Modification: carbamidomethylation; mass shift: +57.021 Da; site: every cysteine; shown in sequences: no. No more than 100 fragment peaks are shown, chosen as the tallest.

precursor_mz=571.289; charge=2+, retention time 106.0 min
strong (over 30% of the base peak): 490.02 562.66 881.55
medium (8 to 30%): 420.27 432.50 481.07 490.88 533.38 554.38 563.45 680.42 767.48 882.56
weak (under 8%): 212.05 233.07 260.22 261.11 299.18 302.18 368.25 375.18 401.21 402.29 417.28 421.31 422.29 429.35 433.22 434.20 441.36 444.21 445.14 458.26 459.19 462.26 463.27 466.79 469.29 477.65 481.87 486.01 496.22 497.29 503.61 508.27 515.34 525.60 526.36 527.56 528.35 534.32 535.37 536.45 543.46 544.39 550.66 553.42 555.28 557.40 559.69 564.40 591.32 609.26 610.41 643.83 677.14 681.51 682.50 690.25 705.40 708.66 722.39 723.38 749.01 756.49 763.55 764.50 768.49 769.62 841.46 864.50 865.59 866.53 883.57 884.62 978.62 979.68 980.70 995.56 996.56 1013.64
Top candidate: YPNSFICLK
Reliability: very strong
PTMs: only the fixed ones; Monoisotopic mass: 1140.5638 Da; Backbone bonds with an ion: 7 of 8; From protein: Mimecan (OGN, A0A8D0X3E2); Protein positions: 282-290; Species: Sus scrofa; Order taken from the database: C7-L8
Fragment assignments:
- 261.11: b2
- 375.18: b3
- 420.27: y3
- 421.31: y3 isotope
- 432.50: y7-H2O^2+
- 441.36: y7^2+
- 462.26: b4
- 463.27: b4 isotope
- 481.07: y8-H2O^2+
- 490.02: y8^2+
- 533.38: y4
- 534.32: y4 isotope
- 562.66: prec-H2O^2+
- 609.26: b5
- 610.41: b5 isotope
- 680.42: y5
- 681.51: y5 isotope
- 722.39: b6
- 723.38: b6 isotope
- 767.48: y6
- 768.49: y6 isotope
- 881.55: y7
- 882.56: y7 isotope
- 978.62: y8
- 979.68: y8 isotope
- 995.56: b8
- 996.56: b8 isotope

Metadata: The origin of the sample is Sus scrofa domesticus. Recorded for this sample: material: decellularized breast fatty tissue extracellular matrix. For digestion, trypsin was used. The instrument in this experiment was LTQ Orbitrap Elite. MS2 resolution: low (0.5 m/z tolerance).